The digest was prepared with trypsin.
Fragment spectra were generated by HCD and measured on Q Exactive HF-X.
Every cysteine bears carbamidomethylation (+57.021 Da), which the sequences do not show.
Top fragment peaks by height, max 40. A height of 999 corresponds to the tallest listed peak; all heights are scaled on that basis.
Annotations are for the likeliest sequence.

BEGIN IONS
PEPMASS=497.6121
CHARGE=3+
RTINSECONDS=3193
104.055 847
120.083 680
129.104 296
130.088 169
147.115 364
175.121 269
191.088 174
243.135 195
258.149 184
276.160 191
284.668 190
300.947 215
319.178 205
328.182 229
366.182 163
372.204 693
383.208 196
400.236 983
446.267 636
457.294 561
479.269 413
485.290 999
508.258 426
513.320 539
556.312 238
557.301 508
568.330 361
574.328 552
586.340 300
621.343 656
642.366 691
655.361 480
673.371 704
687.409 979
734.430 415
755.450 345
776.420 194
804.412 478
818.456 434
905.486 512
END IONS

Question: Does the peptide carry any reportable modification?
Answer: No, nothing to report.

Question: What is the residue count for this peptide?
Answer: A total of 14 residues.

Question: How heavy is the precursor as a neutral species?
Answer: Neutral mass = 3 × (m/z − 1.00728) = 1489.814 Da.

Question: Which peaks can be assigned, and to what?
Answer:
147.115 y1 +K
276.160 y2 +E
446.267 y4 +GL
574.328 y5 +Q
687.409 y6 +L
818.456 y7 +M
905.486 y8 +S
372.204 b4
485.290 b5 +I
586.340 b6 +T
673.371 b7 +S
804.412 b8 +M
129.104 y1-18
130.088 y1-17
258.149 y2-18
556.312 y5-18
557.301 y5-17
568.330 b6-18
284.668 b6-18^2+
655.361 b7-18
328.182 b7-18^2+
457.294 a5
776.420 a8
243.135 int(LE)
104.055 M immonium

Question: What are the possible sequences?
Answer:
1. RGASITSMLQGLEK (firm)

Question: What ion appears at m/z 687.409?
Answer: For m/z 687.409, the assignment is y6: the last 6 residues (LQGLEK), charge 1+.

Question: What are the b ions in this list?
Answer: b4, b5, b6, b7 and b8.

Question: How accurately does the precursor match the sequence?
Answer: The m/z calculates to 497.6047, so the error is +14.9 ppm.

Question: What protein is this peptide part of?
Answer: MarR family transcriptional regulator (BTBSAS_10050, A0A1D2LLG5, Brochothrix thermosphacta), residues 67 to 80.